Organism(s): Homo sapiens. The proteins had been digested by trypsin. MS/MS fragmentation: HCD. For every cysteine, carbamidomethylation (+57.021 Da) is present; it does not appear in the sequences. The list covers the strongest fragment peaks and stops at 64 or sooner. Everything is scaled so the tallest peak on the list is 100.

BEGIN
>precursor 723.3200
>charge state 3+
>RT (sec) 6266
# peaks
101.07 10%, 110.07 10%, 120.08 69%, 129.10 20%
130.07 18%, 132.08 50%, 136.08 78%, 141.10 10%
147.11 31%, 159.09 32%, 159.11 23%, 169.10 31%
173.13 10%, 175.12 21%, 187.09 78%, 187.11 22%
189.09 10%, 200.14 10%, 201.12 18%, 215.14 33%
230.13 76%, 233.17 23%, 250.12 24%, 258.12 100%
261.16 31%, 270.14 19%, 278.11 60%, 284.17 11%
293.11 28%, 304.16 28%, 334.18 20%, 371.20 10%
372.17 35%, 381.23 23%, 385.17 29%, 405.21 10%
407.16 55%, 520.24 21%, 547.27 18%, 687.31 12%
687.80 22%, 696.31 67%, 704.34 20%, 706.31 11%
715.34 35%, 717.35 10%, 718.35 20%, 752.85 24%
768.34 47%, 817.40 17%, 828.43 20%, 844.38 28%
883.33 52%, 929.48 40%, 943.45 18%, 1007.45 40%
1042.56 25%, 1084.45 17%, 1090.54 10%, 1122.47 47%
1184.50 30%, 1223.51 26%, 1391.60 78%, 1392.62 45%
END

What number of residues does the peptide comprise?
Its length is 18 residues.

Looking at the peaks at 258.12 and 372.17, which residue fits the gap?
The gap comes to 114.05. The residue that fits is asparagine (N), residue mass 114.04.

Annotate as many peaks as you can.
258.12 (b2); 1391.60 (y12); 136.08 (immonium Y); 230.13 (a2); 696.31 (y12(2+)); 407.16 (internal NYE); 1122.47 (y9); 1007.45 (y8); 715.34 (y6); 372.17 (b3); 159.09 (immonium W); 147.11 (y1); 385.17 (internal PATN[Deamidated]); 844.38 (y7); 1223.51 (y10); 752.85 (y13(2+)); 687.80 (y12-NH3(2+)); 520.24 (internal NYEL); 129.10 (y1-H2O); 270.14 (internal PAT); 687.31 (y12-H2O(2+)); 284.17 (y2); 110.07 (immonium H); 371.20 (y3); 101.07 (immonium Q)

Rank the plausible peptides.
AWNYELPATN[Deamidated]YETQDSHK
Confidence in the match: 0.90
Alternatives: none

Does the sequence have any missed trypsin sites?
Count: 0.

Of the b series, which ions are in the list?
b2 and b3.